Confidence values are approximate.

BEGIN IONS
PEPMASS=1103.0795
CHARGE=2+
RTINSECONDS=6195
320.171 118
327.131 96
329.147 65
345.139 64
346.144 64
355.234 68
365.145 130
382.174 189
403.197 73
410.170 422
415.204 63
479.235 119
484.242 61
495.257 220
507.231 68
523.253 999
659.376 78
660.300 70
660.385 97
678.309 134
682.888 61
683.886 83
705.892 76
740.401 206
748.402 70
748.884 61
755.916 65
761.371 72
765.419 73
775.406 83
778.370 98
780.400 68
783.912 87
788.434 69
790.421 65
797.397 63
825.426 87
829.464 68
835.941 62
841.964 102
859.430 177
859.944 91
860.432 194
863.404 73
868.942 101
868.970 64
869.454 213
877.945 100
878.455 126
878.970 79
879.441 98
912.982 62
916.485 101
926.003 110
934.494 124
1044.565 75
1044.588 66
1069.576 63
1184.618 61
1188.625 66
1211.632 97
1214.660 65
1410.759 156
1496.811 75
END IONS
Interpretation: [Gln->pyro-Glu]-QPSNLPGTVAVHILSSTSLMAV
Confidence: 60%
Next best: other (prob. 40%)
Neutral mass: 2204.144 Da
Assigned peaks: 523.25 is b_5, 410.17 is b_4, 495.26 is a_5, 740.40 is b_15-H2O++, 860.43 is b_9-H2O iso1, 382.17 is a_4, 859.43 is b_9-H2O, 1410.76 is b_14, 878.46 is b_18-NH3++, 934.49 is b_19-H2O++, 841.96 is y_17++, 877.95 is b_18-H2O++, 778.37 is b_8, 783.91 is b_16-H2O++, 705.89 is b_14++, 660.30 is b_7-NH3, 755.92 is y_15-H2O++, 1184.62 is b_12

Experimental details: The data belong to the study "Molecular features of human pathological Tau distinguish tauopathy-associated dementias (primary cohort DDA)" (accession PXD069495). The sample analysed here came from Homo sapiens. The sample: material: cerebral cortex; clinical group: Alzheimer disease; extract: sarkosyl-insoluble fraction. The protease here was trypsin. Measurements were performed with timsTOF Pro as the instrument.